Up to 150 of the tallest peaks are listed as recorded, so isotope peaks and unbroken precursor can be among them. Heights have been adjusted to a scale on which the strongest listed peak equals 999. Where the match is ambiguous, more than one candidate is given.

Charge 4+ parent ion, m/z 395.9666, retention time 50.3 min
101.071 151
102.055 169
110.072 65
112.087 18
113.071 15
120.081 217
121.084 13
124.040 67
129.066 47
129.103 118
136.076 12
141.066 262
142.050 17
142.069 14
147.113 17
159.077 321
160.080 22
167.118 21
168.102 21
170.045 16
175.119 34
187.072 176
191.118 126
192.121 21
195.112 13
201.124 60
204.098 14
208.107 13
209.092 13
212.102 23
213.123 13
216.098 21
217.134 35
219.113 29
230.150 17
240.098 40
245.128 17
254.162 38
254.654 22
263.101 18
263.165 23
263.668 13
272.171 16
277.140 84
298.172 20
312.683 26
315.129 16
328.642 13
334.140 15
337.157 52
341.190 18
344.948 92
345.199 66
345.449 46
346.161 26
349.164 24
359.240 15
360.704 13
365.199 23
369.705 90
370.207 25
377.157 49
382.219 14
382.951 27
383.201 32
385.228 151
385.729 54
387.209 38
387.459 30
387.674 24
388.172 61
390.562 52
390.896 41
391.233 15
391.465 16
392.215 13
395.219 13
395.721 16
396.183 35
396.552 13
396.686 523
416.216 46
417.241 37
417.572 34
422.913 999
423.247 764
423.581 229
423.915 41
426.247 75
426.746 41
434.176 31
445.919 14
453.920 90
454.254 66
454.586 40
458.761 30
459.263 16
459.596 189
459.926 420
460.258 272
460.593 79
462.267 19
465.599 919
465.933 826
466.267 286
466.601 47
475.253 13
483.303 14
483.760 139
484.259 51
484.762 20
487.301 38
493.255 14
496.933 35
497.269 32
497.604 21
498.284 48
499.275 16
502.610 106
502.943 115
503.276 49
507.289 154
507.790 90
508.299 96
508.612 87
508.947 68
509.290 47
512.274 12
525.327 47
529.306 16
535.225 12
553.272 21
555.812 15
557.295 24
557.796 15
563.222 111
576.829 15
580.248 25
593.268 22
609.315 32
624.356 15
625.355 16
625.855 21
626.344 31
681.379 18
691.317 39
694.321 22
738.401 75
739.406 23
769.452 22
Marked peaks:
101.071 imm(Q)
102.055 imm(E)
112.087 imm(R-NH3)
120.081 imm(F)
121.084 imm(F) isotope
159.077 a2
160.080 a2 isotope
175.119 y1
187.072 b2
217.134 PF-CO internal
245.128 PF internal
254.162 y2-H2O
254.654 y4-NH3++
263.165 y4++
263.668 y4++ isotope
272.171 y2
315.129 b3
382.219 QPR internal
385.228 y6++
385.729 y6++ isotope
390.562 y9+++
390.896 y9+++ isotope
391.233 y9+++ 2nd isotope
391.465 parent-H2O++++
422.913 y10+++
423.247 y10+++ isotope
423.581 y10+++ 2nd isotope
423.915 y10+++ 3rd isotope
458.761 y7++
459.263 y7++ isotope
465.599 y11+++
465.933 y11+++ isotope
466.267 y11+++ 2nd isotope
466.601 y11+++ 3rd isotope
498.284 PRPF internal
507.289 y8++
507.790 y8++ isotope
508.299 y4-NH3
508.612 y12+++
508.947 y12+++ isotope
525.327 y4
576.829 y9-NH3++
625.355 y10-NH3++
625.855 y10-NH3++ isotope
769.452 y6
Matches:
  GEQPRPFPFPRPR [confident]
Elemental formula: C73H109N23O17
Intensity explained: 55%
Backbone bonds with an ion: 10 of 12
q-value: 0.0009
Peptide ends: one end was not made by the enzyme
Residues the ladder does not order: P8-F9, P10-R11

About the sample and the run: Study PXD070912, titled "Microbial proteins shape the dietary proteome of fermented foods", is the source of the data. Sample details: material: tempeh; extract: SDS lysate, S-Trap tryptic peptides. The sample was digested using trypsin. Instrument: Orbitrap Exploris 480; fragmentation: HCD.